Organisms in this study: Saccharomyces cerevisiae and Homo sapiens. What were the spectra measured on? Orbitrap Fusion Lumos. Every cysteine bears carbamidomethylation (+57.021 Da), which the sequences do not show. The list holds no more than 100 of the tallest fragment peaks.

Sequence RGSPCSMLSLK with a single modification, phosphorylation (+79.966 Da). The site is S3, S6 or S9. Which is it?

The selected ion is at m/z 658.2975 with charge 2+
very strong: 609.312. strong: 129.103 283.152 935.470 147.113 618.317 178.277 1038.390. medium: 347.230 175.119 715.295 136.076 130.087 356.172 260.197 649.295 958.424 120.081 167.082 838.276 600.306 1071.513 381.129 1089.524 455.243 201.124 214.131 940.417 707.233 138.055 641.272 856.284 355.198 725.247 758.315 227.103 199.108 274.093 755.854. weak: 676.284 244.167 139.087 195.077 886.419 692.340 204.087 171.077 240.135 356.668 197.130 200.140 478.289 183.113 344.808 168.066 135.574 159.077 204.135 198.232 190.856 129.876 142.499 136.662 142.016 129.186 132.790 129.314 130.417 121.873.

The observation of b3 at 381.129 and y8 at 935.470 is consistent with S3 and inconsistent with S6. The ion evidence from y3 at 347.230, b3 at 381.129 and y8 at 935.470 matches a modified S3 and not a modification on S9. The modification sits at S3, so the peptide is RGS(ph)PCSMLSLK.

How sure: 0.99
Interpreted peaks: y1-H2O at 129.103, y1-NH3 at 130.087, y1 at 147.113, int(LS-H2O) at 183.113, int(LS) at 201.124, b2 at 214.131, y2 at 260.197, b3-H3PO4 at 283.152, y3 at 347.230, b3 at 381.129, parent-H3PO4++ at 609.312, parent-H2O++ at 649.295, int(PCSMLS) at 676.284, b6-H2O at 707.233, b6 at 725.247, b7-H3PO4 at 758.315, b7-H2O at 838.276, b7 at 856.284, y8 at 935.470, b9-H3PO4 at 958.424, b9-H2O at 1038.390, b10-H3PO4 at 1071.513